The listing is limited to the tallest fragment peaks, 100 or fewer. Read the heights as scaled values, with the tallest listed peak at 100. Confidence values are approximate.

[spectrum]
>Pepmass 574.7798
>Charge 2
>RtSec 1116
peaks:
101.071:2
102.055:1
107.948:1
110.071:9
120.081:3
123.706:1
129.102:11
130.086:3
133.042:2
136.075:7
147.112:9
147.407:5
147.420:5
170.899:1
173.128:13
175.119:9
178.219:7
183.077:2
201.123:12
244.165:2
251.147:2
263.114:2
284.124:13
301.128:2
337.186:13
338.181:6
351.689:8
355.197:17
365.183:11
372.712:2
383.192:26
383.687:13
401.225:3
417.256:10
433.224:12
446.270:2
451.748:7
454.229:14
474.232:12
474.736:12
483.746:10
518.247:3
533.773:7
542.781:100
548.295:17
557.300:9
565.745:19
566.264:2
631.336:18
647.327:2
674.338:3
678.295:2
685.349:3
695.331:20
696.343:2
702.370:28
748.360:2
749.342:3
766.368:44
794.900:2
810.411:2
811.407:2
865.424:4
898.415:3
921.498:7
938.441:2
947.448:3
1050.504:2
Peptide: [Gln->pyro-Glu]-QATVAM[Oxidation]MNRK (fairly high, 90%); or [Gln->pyro-Glu]-QATVAMM[Oxidation]NRK (very low, 10%)
The fragments leave the site open.
Formula: C46H81N15O15S2; Error: -2.4 ppm; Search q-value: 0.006; Observed mass: 1147.545 Da; Order not fixed by the main ion series: Q1-A2, N8-R9
Annotation (best match): 101.07 -> immonium Q; 129.10 -> y1-H2O+; 130.09 -> y1-NH3+; 147.11 -> y1+; 183.08 -> b2+; 284.12 -> b3+; 351.69 -> y6-CH4SO++; 355.20 -> a4+; 365.18 -> b4-H2O+; 383.19 -> b4+; 383.69 -> y6++; 401.23 -> y7-CH4SO++; 417.26 -> y3+; 433.22 -> y7++; 451.75 -> y8-CH4SO++; 454.23 -> b5+; 474.74 -> y8-H2O++; 483.75 -> y8++; 542.78 -> precursor-CH4SO++; 548.30 -> y4+; 566.26 -> precursor-NH3++; 631.34 -> y5-CH4SO+; 695.33 -> y5+; 696.34 -> y5+ M+1; 702.37 -> y6-CH4SO+; 749.34 -> y6-NH3+; 766.37 -> y6+; 938.44 -> b9-CH4SO+

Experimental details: Sample conditions: run type: standard; material: synthetic tryptic peptide pool. Peptides were fragmented with HCD and the spectra were recorded on Orbitrap Fusion ETD. The sample consists of synthetic peptides.